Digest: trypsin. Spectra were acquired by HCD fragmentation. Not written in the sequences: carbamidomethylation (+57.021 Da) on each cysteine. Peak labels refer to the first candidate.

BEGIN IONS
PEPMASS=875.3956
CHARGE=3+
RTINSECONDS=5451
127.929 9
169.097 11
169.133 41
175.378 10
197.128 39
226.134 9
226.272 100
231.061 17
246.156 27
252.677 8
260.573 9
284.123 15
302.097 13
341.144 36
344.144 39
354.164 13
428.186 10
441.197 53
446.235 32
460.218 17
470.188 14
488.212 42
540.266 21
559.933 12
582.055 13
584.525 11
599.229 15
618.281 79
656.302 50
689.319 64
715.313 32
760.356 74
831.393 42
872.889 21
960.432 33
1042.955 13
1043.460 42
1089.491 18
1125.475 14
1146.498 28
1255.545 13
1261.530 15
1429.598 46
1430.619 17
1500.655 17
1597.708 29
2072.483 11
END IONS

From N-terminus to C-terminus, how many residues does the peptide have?
27 amino acid residues.

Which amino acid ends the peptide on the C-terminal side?
R = arginine.

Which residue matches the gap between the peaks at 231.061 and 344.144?
With a residue mass of 113.084, leucine or isoleucine (L/I) matches the gap of 113.083.

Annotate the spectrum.
618.28 -> y6, 760.36 -> y8, 689.32 -> y7, 441.20 -> b4, 488.21 -> int. PGGEF, 831.39 -> y9, 169.13 -> int. PV-CO, 344.14 -> b3, 197.13 -> int. PV, 341.14 -> int. PGGE, 960.43 -> y10, 446.24 -> y4, 715.31 -> y15++, 1597.71 -> y17, 1146.50 -> y12, 246.16 -> y2, 540.27 -> b5, 872.89 -> y18++, 231.06 -> b2, 1500.66 -> y16, 284.12 -> int. PAD, 1261.53 -> y13, 599.23 -> int. PADGEE, 470.19 -> int. PADGE, 302.10 -> int. DGE, 1042.96 -> y22++, 169.10 -> int. PA

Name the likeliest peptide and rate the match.
1) DDLPVPGGEFPAPADGEEAAAGDAEAR	0.99

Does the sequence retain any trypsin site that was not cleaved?
Zero missed sites.

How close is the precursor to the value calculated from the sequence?
The error is -0.9 ppm relative to the theoretical m/z of 875.3964.

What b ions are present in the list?
b2, b3, b4 and b5.

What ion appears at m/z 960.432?
The ion y10 gives the peak at m/z 960.432; it corresponds to the last 10 residues (EAAAGDAEAR), charge 1+.